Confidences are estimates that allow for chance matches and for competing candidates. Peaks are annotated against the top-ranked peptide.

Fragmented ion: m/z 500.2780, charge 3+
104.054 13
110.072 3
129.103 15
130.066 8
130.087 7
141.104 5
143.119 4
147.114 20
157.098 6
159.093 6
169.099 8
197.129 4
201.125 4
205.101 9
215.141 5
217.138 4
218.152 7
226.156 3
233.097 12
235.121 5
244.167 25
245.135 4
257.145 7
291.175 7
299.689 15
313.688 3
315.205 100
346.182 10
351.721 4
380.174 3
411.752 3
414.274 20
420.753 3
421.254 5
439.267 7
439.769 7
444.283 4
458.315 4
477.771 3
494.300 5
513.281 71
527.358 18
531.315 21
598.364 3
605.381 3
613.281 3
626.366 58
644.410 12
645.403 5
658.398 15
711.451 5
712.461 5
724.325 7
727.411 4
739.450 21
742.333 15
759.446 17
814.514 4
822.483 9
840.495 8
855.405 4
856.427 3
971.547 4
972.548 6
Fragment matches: y2 = 244.17, y5 = 531.32, y1 = 147.11, y1-18 = 129.10, b6 = 742.33, y6 = 644.41, b6-18 = 724.33, y1-17 = 130.09, Imm-W = 159.09, b2 = 235.12, y8 = 814.51, b7 = 855.41, y4 = 444.28, b3-18 = 380.17, Imm-H = 110.07, y2-18 = 226.16
Putative peptide: HPYTWGLLSSLPK (confident, 99%)
Monoisotopic mass: 1497.7980 Da
From protein: ABC transporter (DEACI_2836, A0A8S0VXQ4)
Residues: 249-261
Organism: Acididesulfobacillus acetoxydans
Probably mixed in: LRQDILTMLVPAK, charge 3, m/z 499.97; its peaks: y2 = 218.15, y3 = 315.21, y4 = 414.27, b4 = 513.28, y5 = 527.36, b5 = 626.37, y6 = 658.40, b6 = 739.45, y7 = 759.45, b7 = 840.50

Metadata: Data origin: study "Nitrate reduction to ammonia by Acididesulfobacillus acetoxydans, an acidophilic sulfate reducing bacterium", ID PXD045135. Sample organism: Acididesulfobacillus acetoxydans. Sample conditions: strain: DSM 29876; material: cells; medium: anoxic basal medium with glycerol and yeast extract; time: mid-exponential phase; treatment: nitrate as electron acceptor (20 mM nitrate). The peptides come from proteins digested with trypsin. Tandem mass spectra were obtained on Orbitrap Exploris 480 by means of HCD fragmentation.